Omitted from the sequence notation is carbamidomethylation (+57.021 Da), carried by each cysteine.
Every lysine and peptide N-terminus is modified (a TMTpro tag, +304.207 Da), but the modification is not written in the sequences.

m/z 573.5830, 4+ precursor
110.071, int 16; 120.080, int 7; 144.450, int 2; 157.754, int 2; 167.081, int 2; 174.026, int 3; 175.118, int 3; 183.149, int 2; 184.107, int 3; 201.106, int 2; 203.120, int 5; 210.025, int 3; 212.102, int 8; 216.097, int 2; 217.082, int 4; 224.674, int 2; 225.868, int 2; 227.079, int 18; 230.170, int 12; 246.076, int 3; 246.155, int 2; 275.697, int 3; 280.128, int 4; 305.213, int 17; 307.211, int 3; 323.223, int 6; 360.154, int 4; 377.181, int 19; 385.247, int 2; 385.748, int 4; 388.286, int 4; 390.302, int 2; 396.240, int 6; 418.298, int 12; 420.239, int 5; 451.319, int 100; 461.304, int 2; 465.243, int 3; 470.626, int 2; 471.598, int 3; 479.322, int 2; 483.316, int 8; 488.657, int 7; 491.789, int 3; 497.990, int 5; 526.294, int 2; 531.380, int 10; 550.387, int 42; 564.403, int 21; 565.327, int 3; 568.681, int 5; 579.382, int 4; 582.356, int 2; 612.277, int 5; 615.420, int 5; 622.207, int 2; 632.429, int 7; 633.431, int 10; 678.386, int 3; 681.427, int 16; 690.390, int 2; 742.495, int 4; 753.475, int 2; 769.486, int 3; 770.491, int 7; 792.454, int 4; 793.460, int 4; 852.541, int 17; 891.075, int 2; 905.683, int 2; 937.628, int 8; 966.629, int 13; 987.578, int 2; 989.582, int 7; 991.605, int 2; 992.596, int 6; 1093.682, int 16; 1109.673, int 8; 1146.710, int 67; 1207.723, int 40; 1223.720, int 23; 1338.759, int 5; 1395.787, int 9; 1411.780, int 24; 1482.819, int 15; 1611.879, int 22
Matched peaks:
* 451.319 = y1+ +K
* 550.387 = y2+ +V
* 275.697 = y2++
* 681.427 = y3+ +M
* 420.239 = b1+ +D
* 852.541 = b2+ +K
* 483.316 = b3++ +L
* 1093.682 = b4+ +Q
* 1207.723 = b5+ +N
* 1411.780 = b7+ +M(ox)G
* 1482.819 = b8+ +A
* 792.454 = y4-NH3+
* 937.628 = a3+
* 305.213 = cleaved tag
Candidate peptides:
1. DKLQNM(ox)GAQMVK (high, 98%)
Modifications: oxidation on M6; Precursor mass error: +3.1 ppm; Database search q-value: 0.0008; Residues the ladder does not order: M6-G7

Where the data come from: Protein cleavage by trypsin. MS instrument: Orbitrap Exploris 480. Fragment m/z values are singly charged equivalents where a charge could be assigned, and as recorded otherwise.